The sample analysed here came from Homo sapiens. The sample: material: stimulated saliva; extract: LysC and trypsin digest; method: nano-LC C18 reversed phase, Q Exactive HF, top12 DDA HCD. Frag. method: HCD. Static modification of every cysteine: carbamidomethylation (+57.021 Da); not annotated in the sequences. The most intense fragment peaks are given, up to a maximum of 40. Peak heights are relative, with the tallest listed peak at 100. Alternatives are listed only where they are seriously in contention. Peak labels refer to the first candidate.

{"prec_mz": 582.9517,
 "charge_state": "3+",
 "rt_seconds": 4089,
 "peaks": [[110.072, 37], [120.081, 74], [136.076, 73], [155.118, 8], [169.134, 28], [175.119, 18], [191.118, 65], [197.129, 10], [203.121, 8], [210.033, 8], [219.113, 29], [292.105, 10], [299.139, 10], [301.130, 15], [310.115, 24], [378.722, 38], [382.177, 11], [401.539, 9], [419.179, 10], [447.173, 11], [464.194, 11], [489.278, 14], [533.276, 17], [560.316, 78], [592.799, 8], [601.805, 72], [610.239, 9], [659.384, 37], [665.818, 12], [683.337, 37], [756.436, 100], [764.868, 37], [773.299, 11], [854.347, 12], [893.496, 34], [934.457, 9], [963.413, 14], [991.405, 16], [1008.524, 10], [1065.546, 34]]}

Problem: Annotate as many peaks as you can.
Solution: 756.436 is y7 | 560.316 is y5 | 120.081 is imm. F | 136.076 is imm. Y | 601.805 is y11²⁺ | 191.118 is a2 | 378.722 is y7²⁺ | 683.337 is y12²⁺ | 110.072 is imm. H | 764.868 is y13²⁺ | 659.384 is y6 | 1065.546 is y10 | 893.496 is y8 | 219.113 is b2 | 169.134 is internal PV-CO | 310.115 is internal HGD | 175.119 is y1 | 533.276 is y10²⁺ | 991.405 is b8 | 301.130 is internal YH | 963.413 is a8 | 489.278 is y4 | 854.347 is b7 | 447.173 is internal HGDH | 464.194 is internal YYH | 382.177 is b3 | 197.129 is internal PV | 1008.524 is y9 | 592.799 is y11-H2O²⁺

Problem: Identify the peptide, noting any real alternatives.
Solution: AFYYHGDHPVANSLR (0.99)